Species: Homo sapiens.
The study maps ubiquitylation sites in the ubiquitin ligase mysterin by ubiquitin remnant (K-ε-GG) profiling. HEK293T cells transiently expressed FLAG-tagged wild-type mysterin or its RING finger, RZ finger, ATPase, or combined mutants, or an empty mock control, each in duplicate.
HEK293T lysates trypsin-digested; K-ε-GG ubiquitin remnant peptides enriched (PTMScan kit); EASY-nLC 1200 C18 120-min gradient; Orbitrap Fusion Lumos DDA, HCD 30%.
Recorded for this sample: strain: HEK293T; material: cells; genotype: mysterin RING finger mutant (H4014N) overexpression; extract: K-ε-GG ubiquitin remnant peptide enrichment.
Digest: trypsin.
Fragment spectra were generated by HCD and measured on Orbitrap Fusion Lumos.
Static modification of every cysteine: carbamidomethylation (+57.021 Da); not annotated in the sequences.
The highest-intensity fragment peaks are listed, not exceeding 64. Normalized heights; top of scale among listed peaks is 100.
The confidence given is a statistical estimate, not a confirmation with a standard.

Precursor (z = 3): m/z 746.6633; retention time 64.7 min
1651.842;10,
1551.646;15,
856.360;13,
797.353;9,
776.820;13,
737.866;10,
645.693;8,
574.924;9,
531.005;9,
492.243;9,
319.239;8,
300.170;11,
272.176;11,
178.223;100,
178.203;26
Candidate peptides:
#1 LWNLCPDNMEACK[GG]SETR (prob. 90%)
PTMs: a diglycine remnant of ubiquitin on K13
Chemical formula: C91H144N28O32S3
Intensity explained: 23%
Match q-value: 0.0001
Protein match: THO complex subunit 1 (THOC1, Q96FV9)
Precursor neutral mass: 2236.968 Da
Stretches of unproven order: L1-W2, N3-L4, P6-K13, S14-R17
Assignments:
y4 492.24
y12 1551.65
y13++ 856.36
b2 300.17
a2 272.18